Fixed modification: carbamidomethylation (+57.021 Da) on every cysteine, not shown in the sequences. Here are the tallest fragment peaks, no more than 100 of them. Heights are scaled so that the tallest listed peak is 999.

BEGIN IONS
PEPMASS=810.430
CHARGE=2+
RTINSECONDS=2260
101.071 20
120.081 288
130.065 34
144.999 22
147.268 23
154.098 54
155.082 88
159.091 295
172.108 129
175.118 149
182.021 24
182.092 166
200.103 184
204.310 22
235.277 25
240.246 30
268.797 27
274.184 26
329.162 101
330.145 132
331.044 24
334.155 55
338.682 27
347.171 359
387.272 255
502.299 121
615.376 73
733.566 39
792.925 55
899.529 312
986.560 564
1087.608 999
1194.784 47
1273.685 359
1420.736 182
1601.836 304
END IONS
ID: QAFWTSGNLIDLVR - 99%
Calculated monoisotopic mass: 1618.8467 Da
Intensity explained: 82%
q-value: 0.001
Taxon: Acanthamoeba castellanii
Precursor neutral mass: 1618.845 Da
Fragment annotation: a1 at 101.071, F immonium at 120.081, W immonium at 159.091, a2 at 172.108, y1 at 175.118, b2-H2O at 182.092, b2 at 200.103, y2 at 274.184, b3-H2O at 329.162, b3-NH3 at 330.145, internal FW at 334.155, b3 at 347.171, y3 at 387.272, y4 at 502.299, y5 at 615.376, y8 at 899.529, y9 at 986.560, y10 at 1087.608, y11 at 1273.685

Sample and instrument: The sample comes from Acanthamoeba castellanii str. Neff. Sample conditions: strain: Neff; material: purified mature cyst walls. Proteins were cut into peptides with trypsin.